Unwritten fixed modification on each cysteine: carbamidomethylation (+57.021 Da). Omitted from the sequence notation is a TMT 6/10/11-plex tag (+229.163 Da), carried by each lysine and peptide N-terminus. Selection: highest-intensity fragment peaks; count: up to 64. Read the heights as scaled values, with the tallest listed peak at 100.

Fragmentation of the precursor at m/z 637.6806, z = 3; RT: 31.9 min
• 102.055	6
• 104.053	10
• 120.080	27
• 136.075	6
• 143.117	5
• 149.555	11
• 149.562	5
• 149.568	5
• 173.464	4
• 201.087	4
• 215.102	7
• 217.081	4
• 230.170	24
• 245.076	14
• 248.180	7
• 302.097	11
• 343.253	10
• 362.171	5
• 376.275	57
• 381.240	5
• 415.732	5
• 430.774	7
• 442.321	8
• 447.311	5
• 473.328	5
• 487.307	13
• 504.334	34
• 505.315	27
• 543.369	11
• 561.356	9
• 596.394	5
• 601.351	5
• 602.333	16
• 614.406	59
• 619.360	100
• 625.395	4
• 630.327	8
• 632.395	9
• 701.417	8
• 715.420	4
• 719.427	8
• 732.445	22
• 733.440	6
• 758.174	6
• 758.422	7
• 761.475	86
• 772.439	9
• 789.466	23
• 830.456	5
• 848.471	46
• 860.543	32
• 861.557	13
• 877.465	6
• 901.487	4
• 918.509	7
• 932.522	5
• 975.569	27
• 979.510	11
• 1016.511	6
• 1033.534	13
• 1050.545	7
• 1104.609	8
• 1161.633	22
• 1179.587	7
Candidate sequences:
1. LAFASEMAELDQK 0.99
Molecular formula: C79[13C]8H141N17[15N]2O26S
Intensity explained: 47%
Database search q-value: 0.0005
Source protein: Sacsin/Nov domain-containing protein (CTHT_0067550, G0SGU0)
Location: 459-471
Species: Chaetomium thermophilum
Measured neutral mass: 1910.020 Da
Residues whose order the peaks leave open: A2-F3
Peak identities: 102.055 [imm. E]; 104.053 [imm. M]; 120.080 [imm. F]; 201.087 [internal AE]; 217.081 [internal SE]; 230.170 [tag ion]; 343.253 [b1]; 376.275 [y1]; 487.307 [y2-NH3]; 504.334 [y2]; 561.356 [b3]; 601.351 [y3-H2O]; 602.333 [y3-NH3]; 619.360 [y3]; 632.395 [b4]; 701.417 [b5-H2O]; 715.420 [y4-NH3]; 719.427 [b5]; 732.445 [y4]; 830.456 [b6-H2O]; 848.471 [b6]; 932.522 [y6]; 979.510 [b7]; 1050.545 [b8]; 1179.587 [b9]

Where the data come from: The sample comes from Thermochaetoides thermophila. Proteins were cut into peptides with trypsin. Mass spectrometer: Q Exactive Plus. Fragmentation method: HCD.